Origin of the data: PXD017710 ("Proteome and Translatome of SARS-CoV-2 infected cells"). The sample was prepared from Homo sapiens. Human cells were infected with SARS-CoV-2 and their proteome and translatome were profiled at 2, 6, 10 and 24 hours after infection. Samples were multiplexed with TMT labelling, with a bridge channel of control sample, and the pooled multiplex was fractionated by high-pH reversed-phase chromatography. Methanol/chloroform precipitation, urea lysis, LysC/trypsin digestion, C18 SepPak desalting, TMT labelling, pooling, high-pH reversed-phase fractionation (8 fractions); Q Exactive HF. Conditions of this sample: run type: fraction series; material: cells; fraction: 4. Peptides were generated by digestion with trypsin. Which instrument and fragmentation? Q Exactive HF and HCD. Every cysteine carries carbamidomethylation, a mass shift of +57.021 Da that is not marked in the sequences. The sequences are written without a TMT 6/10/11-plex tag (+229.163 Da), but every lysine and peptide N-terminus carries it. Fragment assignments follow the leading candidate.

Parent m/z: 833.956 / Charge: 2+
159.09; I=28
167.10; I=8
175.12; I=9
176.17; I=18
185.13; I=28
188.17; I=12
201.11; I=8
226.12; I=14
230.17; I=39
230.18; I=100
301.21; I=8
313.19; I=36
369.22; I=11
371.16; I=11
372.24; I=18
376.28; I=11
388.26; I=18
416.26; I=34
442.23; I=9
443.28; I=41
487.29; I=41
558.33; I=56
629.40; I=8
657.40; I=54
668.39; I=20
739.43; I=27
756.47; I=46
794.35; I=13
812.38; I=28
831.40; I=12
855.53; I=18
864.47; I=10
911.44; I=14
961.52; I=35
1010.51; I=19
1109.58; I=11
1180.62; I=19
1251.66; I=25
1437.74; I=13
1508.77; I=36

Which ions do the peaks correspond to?
159.09 -> imm W | 175.12 -> y1 | 230.17 -> whole tag | 388.26 -> a1 | 416.26 -> b1 | 487.29 -> b2 | 558.33 -> b3 | 657.40 -> b4 | 756.47 -> b5 | 812.38 -> y7 | 855.53 -> b6 | 911.44 -> y8 | 1010.51 -> y9 | 1109.58 -> y10 | 1180.62 -> y11 | 1251.66 -> y12

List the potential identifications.
WAAVVVPPGEEQR (highly likely, 90%)
Apparently also in the isolation window: AAAPQAWAGPMEEPPQAQAPPR, charge 3, m/z 834.09; its peaks: 369.22 -> y3 | 372.24 -> b2 | 443.28 -> b3 | 668.39 -> b5 | 739.43 -> b6 | 864.47 -> y8 | 961.52 -> y9